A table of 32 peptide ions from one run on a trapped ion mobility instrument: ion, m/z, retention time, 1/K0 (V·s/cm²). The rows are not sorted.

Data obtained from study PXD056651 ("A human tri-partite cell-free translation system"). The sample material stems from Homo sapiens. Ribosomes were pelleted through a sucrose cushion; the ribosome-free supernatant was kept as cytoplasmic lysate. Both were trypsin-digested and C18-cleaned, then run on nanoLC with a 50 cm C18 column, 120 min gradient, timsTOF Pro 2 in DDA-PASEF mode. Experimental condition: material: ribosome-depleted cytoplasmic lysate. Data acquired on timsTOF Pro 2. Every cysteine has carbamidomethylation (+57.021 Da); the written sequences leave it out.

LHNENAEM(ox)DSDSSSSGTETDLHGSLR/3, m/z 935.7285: 26.2 min, 1/K0 1.060
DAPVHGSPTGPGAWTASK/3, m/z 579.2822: 41.1 min, 1/K0 0.783
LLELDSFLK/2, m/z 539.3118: 94.3 min, 1/K0 0.870
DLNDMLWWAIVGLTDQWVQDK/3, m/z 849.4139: 107.6 min, 1/K0 1.049
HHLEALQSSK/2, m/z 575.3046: 11.1 min, 1/K0 0.891
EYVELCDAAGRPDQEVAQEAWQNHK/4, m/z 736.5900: 61.3 min, 1/K0 0.994
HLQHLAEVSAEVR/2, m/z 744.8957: 33.4 min, 1/K0 1.036
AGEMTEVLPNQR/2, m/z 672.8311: 45.6 min, 1/K0 0.950
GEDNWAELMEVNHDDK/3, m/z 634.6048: 68.2 min, 1/K0 0.890
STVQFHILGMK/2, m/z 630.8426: 65.8 min, 1/K0 0.931
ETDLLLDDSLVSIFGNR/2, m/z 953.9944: 104.9 min, 1/K0 1.158
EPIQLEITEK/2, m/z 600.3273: 59.9 min, 1/K0 0.893
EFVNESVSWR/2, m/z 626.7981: 58.7 min, 1/K0 0.899
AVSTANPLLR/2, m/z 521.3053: 47.4 min, 1/K0 0.820
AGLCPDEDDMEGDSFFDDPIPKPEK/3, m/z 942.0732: 83.0 min, 1/K0 1.062
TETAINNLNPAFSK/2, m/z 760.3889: 58.6 min, 1/K0 1.016
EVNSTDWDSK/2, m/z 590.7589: 24.4 min, 1/K0 0.857
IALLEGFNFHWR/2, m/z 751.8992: 97.2 min, 1/K0 1.080
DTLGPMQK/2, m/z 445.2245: 27.3 min, 1/K0 0.768
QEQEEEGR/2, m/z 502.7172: 7.1 min, 1/K0 0.810
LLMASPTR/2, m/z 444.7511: 38.3 min, 1/K0 0.804
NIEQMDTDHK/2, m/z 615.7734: 15.3 min, 1/K0 0.884
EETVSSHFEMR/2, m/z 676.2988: 34.5 min, 1/K0 0.961
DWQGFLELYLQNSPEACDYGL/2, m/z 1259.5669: 106.4 min, 1/K0 1.291
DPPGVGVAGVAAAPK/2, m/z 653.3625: 54.3 min, 1/K0 1.026
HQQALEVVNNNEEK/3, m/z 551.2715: 23.9 min, 1/K0 0.855
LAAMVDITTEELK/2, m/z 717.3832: 76.8 min, 1/K0 0.989
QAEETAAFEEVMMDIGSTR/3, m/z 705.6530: 101.1 min, 1/K0 0.959
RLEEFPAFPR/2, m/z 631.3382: 61.3 min, 1/K0 0.941
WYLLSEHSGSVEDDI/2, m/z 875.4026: 84.2 min, 1/K0 1.087
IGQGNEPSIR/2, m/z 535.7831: 25.0 min, 1/K0 0.837
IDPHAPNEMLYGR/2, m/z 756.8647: 49.5 min, 1/K0 1.016